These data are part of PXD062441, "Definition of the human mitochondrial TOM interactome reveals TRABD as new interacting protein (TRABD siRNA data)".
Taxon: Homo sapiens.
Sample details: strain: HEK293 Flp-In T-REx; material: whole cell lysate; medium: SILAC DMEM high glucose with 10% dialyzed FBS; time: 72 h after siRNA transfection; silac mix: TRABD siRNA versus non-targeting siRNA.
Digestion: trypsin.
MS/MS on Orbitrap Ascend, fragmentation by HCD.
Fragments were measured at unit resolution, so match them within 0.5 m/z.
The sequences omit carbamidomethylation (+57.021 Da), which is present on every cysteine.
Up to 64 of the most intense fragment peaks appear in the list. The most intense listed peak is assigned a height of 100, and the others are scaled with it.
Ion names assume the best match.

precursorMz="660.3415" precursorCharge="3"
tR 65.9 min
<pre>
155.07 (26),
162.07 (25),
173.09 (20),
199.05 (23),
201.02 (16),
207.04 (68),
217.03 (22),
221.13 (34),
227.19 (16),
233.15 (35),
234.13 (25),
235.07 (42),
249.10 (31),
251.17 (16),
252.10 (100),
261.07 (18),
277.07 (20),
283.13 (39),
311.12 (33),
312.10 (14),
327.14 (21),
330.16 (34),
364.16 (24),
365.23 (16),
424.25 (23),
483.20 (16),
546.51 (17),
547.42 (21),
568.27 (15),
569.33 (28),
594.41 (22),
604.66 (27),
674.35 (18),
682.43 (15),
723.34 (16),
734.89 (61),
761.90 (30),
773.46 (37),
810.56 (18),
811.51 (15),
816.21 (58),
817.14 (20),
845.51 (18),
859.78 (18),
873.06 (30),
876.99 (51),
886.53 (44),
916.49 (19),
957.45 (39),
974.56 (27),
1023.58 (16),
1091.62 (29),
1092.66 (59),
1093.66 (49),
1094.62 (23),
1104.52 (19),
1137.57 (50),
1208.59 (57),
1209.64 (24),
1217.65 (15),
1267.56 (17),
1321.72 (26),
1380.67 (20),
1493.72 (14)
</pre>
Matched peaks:
155.07	y1 +K(+8.01)
252.10	y2 +P
365.23	y3 +I
594.41	y5 +ND
845.51	y7 +DK(+8.01)
974.56	y8 +E
1137.57	y9 +Y
569.33	y9^2
1208.59	y10 +A
604.66	y10^2
1321.72	y11 +L
734.89	y12^2 +F
816.21	y13^2 +Y
873.06	y14^2 +L
916.49	y15^2 +S
235.07	b2 +FS
568.27	b9^2
217.03	b2-H2O
330.16	b3-H2O
207.04	a2
483.20	a4
1209.64	y10 13C
Likeliest peptide: FSLYFLAYEDK(+8.01)NDIPK(+8.01) - near certain
Modifications: a heavy SILAC label on K11 and a heavy SILAC label on K16
Monoisotopic mass: 1978.0059 Da
Error: -1.6 ppm
Cleavages seen: 13 of 15
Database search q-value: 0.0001
Protein's organism: Homo sapiens
Observed mass: 1978.003 Da
Stretches of unproven order: D10-K11, N12-D13